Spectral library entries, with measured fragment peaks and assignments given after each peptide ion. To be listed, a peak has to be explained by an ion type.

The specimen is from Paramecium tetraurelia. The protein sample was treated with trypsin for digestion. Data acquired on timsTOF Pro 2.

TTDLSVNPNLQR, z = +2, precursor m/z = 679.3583
1155.610 28.5 <y10>
1040.566 22.3 <y9>
927.497 96.9 <y8>
840.468 53.1 <y7>
741.394 100.0 <y6>
627.352 74.0 <y5>
318.128 48.6 <b3>
316.147 10.6 <int DLS>
303.175 9.2 <y2>
300.118 41.4 <b3-H2O>
228.133 15.9 <int NL>
203.102 13.5 <b2>
201.122 11.9 <int LS>
185.092 9.9 <b2-H2O>
175.119 15.2 <y1>
ID confidence: 99%

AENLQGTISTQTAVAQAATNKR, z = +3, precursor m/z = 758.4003
1258.678 12.4 <y12>
1130.629 20.5 <y11>
1029.580 30.6 <y10>
958.532 38.1 <y9>
859.471 100.0 <y8>
788.433 15.7 <y7>
660.381 11.9 <y6>
589.338 8.6 <y5>
518.302 8.4 <y4>
428.212 32.6 <b4>
400.218 15.4 <a4>
315.129 60.2 <b3>
244.093 8.3 <int EN>
242.150 8.2 <int LQ>
201.086 25.6 <b2>
186.087 8.1 <int QG>
183.075 6.1 <b2-H2O>
175.118 24.3 <y1>
173.091 11.0 <a2>
ID confidence: 99%

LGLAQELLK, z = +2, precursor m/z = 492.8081
871.524 35.2 <y8>
814.495 12.7 <y7>
701.417 34.0 <y6>
630.381 3.3 <y5>
502.321 7.3 <y4>
442.229 3.0 <int LAQE>
373.281 4.0 <y3>
284.198 3.0 <b3>
185.128 1.6 <int LA>
171.113 11.4 <b2>
157.134 1.5 <int LA-CO>
147.112 8.3 <y1>
143.118 11.8 <a2>
130.086 2.8 <y1-NH3>
129.102 2.9 <y1-H2O>
86.097 100.0 <immonium L/I>
ID confidence: 99%

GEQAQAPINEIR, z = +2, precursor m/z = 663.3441
1139.608 2.1 <y10>
1122.597 1.8 <y10-NH3>
1011.555 44.2 <y9>
940.522 54.3 <y8>
923.494 6.4 <y8-NH3>
922.510 1.6 <y8-H2O>
812.461 71.5 <y7>
741.424 100.0 <y6>
724.395 1.8 <y6-NH3>
585.260 3.6 <b6>
567.251 1.9 <b6-H2O>
561.302 4.0 <y10-H2O^2+>
531.287 5.3 <y4>
417.246 1.8 <y3>
386.167 15.6 <b4>
371.218 1.6 <y6^2+>
368.156 3.4 <b4-H2O>
358.172 1.7 <a4>
328.159 3.7 <int QAQ>
315.130 21.1 <b3>
297.119 3.6 <b3-H2O>
288.203 8.6 <y2>
258.108 3.3 <int EQ>
200.103 6.4 <int QA>
187.071 10.5 <b2>
175.119 6.5 <y1>
172.107 1.6 <int QA-CO>
159.077 9.0 <a2>
101.071 19.7 <immonium Q>
ID confidence: 99%

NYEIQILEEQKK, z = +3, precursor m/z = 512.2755
1128.650 27.9 <y9>
1015.566 16.6 <y8>
887.512 66.6 <y7>
774.438 100.0 <y6>
661.348 66.4 <y5>
532.307 16.2 <y4>
278.113 25.5 <b2>
250.117 61.9 <a2>
147.112 55.1 <y1>
136.076 68.4 <immonium Y>
130.086 25.6 <y1-NH3>
129.102 69.7 <y1-H2O>
ID confidence: 99%